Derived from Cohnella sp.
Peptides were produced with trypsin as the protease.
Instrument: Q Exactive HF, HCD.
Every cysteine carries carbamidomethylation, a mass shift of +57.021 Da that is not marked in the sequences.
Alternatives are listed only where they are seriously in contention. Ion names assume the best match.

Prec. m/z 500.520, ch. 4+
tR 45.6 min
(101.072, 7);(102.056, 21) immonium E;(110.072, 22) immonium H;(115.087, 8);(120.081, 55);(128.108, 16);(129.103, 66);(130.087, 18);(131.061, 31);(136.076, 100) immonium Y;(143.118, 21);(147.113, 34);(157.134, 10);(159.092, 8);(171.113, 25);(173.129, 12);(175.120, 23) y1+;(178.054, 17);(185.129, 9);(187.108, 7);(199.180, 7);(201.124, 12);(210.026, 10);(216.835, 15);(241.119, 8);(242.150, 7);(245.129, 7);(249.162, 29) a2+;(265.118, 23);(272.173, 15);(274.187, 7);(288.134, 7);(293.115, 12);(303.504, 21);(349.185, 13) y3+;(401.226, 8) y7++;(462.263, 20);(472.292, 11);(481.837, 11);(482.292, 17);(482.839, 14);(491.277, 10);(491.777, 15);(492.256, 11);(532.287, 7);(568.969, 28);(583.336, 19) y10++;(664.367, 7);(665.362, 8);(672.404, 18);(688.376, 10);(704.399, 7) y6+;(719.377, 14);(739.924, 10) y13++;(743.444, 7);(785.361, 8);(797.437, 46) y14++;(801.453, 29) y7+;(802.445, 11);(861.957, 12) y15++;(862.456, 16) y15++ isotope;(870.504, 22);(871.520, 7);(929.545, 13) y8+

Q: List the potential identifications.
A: IYEDAELHVKPELLSSR
Estimated probability: 99%

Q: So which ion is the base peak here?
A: That peak, m/z 136.076, is immonium Y: the immonium ion of tyrosine.

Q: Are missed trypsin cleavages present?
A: No, none.